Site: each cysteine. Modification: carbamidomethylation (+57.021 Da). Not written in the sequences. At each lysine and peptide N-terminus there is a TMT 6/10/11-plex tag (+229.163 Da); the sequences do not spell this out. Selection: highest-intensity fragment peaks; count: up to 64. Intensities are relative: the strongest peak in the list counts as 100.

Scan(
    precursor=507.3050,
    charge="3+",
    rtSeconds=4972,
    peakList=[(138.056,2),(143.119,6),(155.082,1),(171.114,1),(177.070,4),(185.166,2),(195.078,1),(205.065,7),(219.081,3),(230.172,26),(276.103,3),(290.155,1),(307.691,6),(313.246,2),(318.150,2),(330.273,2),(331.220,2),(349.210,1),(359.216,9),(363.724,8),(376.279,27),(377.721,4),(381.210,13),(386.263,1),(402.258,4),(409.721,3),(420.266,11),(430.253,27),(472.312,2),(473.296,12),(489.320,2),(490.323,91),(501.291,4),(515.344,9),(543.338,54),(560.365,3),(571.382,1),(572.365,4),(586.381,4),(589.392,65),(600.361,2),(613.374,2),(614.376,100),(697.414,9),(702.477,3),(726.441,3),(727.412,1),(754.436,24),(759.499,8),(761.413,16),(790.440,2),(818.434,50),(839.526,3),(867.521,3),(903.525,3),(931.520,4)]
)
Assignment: EALAM(ox)GLVNK
Confidence in the match: 0.99
PTMs: oxidation on M5
Elemental formula: C61[13C]8H120N14[15N]2O19S
Bond coverage: 9 of 9
From protein: 1,4-dihydroxy-2-naphthoyl-CoA synthase (menB, B8FTZ0)
Location: 188-197
Protein's organism: Desulfitobacterium hafniense
Precursor neutral mass: 1518.893 Da
Order taken from the database: none
Labelled peaks: 143.12 int(GL-CO) | 171.11 int(GL) | 177.07 int(M(ox)G-CO) | 205.07 int(M(ox)G) | 219.08 int(AM(ox)) | 230.17 tag ion | 276.10 int(AM(ox)G) | 318.15 int(M(ox)GL) | 331.22 a1 | 359.22 b1 | 376.28 y1 | 402.26 a2 | 430.25 b2 | 472.31 y2-H2O | 473.30 y2-NH3 | 490.32 y2 | 515.34 a3 | 543.34 b3 | 571.38 y3-H2O | 572.37 y3-NH3 | 586.38 a4 | 589.39 y3 | 614.38 b4 | 697.41 b5-CH4SO | 702.48 y4 | 754.44 b6-CH4SO | 759.50 y5 | 761.41 b5 | 790.44 a6 | 818.43 b6 | 867.52 b7-CH4SO | 903.53 a7 | 931.52 b7

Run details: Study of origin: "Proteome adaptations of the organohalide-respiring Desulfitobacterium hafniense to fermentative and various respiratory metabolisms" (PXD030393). The sample is from Desulfitobacterium hafniense DCB-2. Digestion protease: trypsin. Spectra were acquired by HCD fragmentation; the instrument was Orbitrap Fusion Lumos.